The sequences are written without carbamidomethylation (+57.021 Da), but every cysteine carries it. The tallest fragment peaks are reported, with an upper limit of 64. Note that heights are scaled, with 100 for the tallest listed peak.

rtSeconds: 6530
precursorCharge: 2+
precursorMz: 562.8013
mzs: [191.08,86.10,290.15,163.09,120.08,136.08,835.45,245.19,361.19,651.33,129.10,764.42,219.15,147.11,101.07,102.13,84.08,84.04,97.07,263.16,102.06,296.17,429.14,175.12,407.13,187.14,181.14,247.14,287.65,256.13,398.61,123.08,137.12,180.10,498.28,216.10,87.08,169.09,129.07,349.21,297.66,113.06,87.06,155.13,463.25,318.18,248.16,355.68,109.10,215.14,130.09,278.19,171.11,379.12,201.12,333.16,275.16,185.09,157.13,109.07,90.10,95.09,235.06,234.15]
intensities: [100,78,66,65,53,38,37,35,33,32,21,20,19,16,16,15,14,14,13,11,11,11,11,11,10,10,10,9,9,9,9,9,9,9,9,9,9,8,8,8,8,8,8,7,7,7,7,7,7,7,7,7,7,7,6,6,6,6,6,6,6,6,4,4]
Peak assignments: 84.08 (Imm-K-NH3), 86.10 (Imm-L/I), 87.06 (Imm-N), 120.08 (Imm-F), 129.10 (y1-H2O), 130.09 (y1-NH3), 147.11 (y1), 163.09 (a1), 171.11 (VA internal), 191.08 (b1), 201.12 (LS internal), 216.10 (TN internal), 248.16 (y2), 290.15 (b2), 349.21 (y3), 361.19 (b3), 463.25 (y4), 651.33 (y6), 764.42 (y7), 835.45 (y8)
Match: (carb)-FVALSTNTTK, probability 99%
Chemical formula: C49H81N13O17
Mass error: +0.6 ppm
Matched intensity: 57%
Bonds covered: 8 of 9
From protein: Glucose-6-phosphate isomerase (GPI, P06744)
Residues: 243-252
Organism: Homo sapiens
Observed mass: 1123.588 Da
Order not fixed by the main ion series: S5-T6

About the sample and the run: Organism: Homo sapiens. Recorded for this sample: method: SILAC-SPROX, Q Exactive; silac mixed cell lines: MCF-7 and MDA-MB-231. These are HCD spectra.